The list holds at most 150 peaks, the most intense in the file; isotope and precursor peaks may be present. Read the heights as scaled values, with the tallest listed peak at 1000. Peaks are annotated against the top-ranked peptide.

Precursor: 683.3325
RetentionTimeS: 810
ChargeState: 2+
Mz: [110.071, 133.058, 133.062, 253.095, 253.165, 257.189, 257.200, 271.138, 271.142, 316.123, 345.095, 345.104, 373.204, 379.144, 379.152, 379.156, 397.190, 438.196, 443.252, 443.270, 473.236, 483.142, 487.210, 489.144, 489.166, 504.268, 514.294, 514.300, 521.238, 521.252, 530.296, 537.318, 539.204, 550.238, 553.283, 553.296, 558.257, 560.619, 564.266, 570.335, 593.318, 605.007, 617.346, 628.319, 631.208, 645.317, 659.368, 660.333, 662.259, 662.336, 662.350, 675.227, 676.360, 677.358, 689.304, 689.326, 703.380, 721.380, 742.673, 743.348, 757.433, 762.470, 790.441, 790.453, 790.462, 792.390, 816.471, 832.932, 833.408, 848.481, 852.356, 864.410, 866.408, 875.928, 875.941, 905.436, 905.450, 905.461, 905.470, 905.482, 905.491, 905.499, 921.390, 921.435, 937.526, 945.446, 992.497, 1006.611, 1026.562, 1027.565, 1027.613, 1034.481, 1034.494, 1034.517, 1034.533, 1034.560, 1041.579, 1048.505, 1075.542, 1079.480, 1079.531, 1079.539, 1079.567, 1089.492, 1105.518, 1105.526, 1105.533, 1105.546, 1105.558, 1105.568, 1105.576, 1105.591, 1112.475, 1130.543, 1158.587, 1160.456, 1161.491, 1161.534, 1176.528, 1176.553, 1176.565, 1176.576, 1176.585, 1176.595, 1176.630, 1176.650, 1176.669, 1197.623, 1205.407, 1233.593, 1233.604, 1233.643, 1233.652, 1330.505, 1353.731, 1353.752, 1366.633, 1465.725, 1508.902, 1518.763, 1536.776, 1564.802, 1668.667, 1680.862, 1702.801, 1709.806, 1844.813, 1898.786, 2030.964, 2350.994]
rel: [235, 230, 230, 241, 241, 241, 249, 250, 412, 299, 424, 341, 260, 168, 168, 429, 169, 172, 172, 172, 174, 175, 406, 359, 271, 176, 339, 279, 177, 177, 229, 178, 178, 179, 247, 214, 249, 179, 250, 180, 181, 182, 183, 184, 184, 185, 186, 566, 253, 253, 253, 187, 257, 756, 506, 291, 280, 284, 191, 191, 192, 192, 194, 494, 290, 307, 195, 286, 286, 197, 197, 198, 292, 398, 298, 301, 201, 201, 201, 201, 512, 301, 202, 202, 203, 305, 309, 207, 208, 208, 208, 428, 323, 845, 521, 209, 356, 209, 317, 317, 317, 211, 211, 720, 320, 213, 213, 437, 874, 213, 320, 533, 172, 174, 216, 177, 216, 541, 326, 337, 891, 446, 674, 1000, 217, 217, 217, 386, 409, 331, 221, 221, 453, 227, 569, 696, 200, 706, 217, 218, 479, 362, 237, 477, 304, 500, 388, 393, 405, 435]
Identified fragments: 133.06: y1 +N | 689.30: y7 | 443.27: b4 | 514.30: b5 +A | 677.36: b6 +Y | 790.45: b7 +L | 905.47: b8 +D | 1034.52: b9 +E | 1105.56: b10 +A | 553.28: b10^2 | 1176.59: b11 +A | 1233.60: b12 +G | 1105.52: y11-18 | 660.33: b6-17 | 1158.59: b11-18
Rank 1: KNSIAYLDEAAGN
Confidence: 99%
PTMs: none | Precursor mass error: -4.9 ppm | Backbone bonds with an ion: 9 of 12 | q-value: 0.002 | From protein: Collagen alpha-1(II) chain (COL2A1, P02458) | Position in protein: 1394-1406 | Measured neutral mass: 1364.650 Da | Stretches of unproven order: K1-I4

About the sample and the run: The sample under study is from Homo sapiens. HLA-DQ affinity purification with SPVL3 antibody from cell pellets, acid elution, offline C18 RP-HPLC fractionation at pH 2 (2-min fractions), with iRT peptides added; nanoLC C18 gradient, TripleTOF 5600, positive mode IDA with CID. Conditions of this sample: run type: fraction series; strain: IHW09004; material: HLA-homozygous B lymphoblastoid cells; medium: RPMI with 15% fetal bovine serum and sodium pyruvate; extract: HLA-DQ-bound peptides (SPVL3 antibody affinity eluate); fraction: RP-HPLC fraction 19. Which protease was used? None; the peptides were measured undigested. For these measurements the instrument was TripleTOF 5600.